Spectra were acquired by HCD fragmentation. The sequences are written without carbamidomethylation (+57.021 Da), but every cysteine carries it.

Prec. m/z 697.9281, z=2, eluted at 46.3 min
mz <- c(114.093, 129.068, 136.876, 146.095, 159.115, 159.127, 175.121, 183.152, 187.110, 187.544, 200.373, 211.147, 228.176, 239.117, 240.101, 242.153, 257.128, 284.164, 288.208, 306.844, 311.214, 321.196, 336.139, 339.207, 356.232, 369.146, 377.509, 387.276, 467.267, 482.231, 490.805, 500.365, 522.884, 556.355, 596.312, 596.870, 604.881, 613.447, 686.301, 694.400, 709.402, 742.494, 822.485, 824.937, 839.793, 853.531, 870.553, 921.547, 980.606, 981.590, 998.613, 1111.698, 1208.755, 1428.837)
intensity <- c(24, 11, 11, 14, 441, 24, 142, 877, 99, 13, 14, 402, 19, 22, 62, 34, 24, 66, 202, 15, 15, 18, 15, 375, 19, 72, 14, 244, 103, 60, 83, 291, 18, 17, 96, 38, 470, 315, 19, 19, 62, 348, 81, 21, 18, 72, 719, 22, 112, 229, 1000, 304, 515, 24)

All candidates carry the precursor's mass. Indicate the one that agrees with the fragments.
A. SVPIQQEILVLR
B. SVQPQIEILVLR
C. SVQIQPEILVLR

The answer is A. Matched b and y ions by option: 14 for A, 9 for B and 9 for C.

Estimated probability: 99%
Annotated peaks: [(159.115, "a2"), (175.121, "y1"), (183.152, "internal PI-CO"), (187.110, "b2"), (211.147, "internal PI"), (242.153, "internal IQ"), (257.128, "internal QQ"), (284.164, "b3"), (288.208, "y2"), (339.207, "internal PIQ"), (387.276, "y3"), (467.267, "internal PIQQ"), (490.805, "y8-H2O^2"), (500.365, "y4"), (556.355, "y9^2"), (596.312, "internal PIQQE"), (604.881, "y10^2"), (613.447, "y5"), (709.402, "internal PIQQEI"), (742.494, "y6"), (853.531, "y7-NH3"), (870.553, "y7"), (980.606, "y8-H2O"), (981.590, "y8-NH3"), (998.613, "y8"), (1111.698, "y9"), (1208.755, "y10")]